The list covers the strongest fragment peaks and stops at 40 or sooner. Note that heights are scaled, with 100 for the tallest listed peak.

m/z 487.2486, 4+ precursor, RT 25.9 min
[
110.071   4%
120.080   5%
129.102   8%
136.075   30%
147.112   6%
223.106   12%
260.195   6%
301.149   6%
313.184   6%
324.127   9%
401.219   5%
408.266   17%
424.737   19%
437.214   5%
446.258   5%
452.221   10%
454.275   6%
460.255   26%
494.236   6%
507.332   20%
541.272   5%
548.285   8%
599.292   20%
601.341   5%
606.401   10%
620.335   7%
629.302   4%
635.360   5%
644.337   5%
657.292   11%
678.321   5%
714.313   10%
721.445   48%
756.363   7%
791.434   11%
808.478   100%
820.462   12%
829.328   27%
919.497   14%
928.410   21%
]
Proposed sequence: KLGGHAAVNAVVDDFYNR (probable)
Modifications: none
Elemental formula: C86H132N26O26
Matched intensity: 30%
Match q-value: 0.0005
Protein match: Group 1 truncated hemoglobin (PPAR00522_LOCUS21162, A0A7S0VKG0)
Position in protein: 31-48
Neutral mass: 1944.965 Da
Annotated peaks:
[
110.071   4% = imm. H
120.080   5% = imm. F
129.102   8% = ?
136.075   30% = imm. Y
147.112   6% = ?
223.106   12% = ?
260.195   6% = ?
301.149   6% = ?
313.184   6% = ?
324.127   9% = ?
401.219   5% = ?
408.266   17% = ?
424.737   19% = b9(2+)
437.214   5% = ?
446.258   5% = ?
452.221   10% = y3
454.275   6% = ?
460.255   26% = b10(2+)
494.236   6% = ?
507.332   20% = ?
541.272   5% = ?
548.285   8% = ?
599.292   20% = y4
601.341   5% = ?
606.401   10% = ?
620.335   7% = ?
629.302   4% = ?
635.360   5% = b7
644.337   5% = ?
657.292   11% = ?
678.321   5% = ?
714.313   10% = y5
721.445   48% = ?
756.363   7% = ?
791.434   11% = ?
808.478   100% = ?
820.462   12% = ?
829.328   27% = ?
919.497   14% = b10
928.410   21% = y7
]

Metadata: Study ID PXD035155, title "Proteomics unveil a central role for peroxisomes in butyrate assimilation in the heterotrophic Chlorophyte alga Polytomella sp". Source organism: Polytomella sp. SAG 198.80. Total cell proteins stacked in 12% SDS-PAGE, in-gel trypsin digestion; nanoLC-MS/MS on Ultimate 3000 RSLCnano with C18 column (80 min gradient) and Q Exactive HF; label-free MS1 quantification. Conditions of this sample: strain: SAG 198.80; material: cells; medium: HAP medium with acetate (1 gC/L); time: exponential growth phase. The peptides come from proteins digested with trypsin. The experiment used Q Exactive HF as its mass spectrometer.